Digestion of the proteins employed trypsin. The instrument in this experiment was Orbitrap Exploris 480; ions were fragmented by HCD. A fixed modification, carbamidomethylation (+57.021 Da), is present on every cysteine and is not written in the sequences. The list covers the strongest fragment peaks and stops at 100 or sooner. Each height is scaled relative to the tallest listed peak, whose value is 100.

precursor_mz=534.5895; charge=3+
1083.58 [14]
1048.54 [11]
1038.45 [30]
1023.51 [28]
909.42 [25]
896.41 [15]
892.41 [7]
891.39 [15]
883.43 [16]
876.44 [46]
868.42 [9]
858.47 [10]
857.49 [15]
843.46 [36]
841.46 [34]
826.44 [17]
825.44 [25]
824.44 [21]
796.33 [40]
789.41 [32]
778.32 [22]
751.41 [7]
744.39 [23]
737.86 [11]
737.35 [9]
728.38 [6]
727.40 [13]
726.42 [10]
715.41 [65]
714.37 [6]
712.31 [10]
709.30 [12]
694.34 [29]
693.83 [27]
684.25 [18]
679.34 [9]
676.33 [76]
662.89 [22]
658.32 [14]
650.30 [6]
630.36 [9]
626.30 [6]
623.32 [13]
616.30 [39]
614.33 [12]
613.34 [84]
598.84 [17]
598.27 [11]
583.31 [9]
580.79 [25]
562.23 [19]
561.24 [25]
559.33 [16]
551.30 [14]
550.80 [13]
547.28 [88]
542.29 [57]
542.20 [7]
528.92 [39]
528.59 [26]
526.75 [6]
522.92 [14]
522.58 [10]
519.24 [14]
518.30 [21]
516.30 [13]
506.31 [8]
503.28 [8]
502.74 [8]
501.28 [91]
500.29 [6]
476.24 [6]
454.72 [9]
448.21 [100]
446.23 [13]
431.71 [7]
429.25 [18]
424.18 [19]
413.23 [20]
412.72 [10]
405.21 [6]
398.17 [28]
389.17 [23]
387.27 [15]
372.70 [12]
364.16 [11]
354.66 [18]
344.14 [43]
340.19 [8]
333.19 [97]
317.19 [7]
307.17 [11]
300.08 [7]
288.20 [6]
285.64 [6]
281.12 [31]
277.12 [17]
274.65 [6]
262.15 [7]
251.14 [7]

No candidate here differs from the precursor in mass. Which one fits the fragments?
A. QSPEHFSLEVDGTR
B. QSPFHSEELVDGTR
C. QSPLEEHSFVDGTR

Candidate A, QSPEHFSLEVDGTR. Matched b and y ions by option: 10 for A, 6 for B and 6 for C.

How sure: secure
Annotation: 333.19 = y3, 448.21 = y4, 547.28 = y5, 676.33 = y6, 789.41 = y7, 876.44 = y8, 1023.51 = y9, 580.79 = y10++, 693.83 = y12++, 737.35 = y13++, 658.32 = y6-H2O, 424.18 = b4-H2O, 561.24 = b5-H2O, 562.23 = b5-NH3, 281.12 = b5-H2O++, 709.30 = b6-NH3, 354.66 = b6-H2O++, 796.33 = b7-NH3, 398.17 = b7-H2O++, 909.42 = b8-NH3, 454.72 = b8-H2O++, 1038.45 = b9-NH3, 519.24 = b9-H2O++, 528.59 = parent-H2O+++, 528.92 = parent-NH3+++, 344.14 = int. EVD, 364.16 = int. PEH, 598.27 = int. PEHFS, 694.34 = y12++ iso1, 737.86 = y13++ iso1
Probably mixed in: FEKLPELKDPTQR, 3+, precursor 534.29. Ions: 277.12 = b2, 405.21 = b3, 501.28 = y4, 616.30 = y5, 744.39 = b6, 857.49 = y7, 1083.58 = y9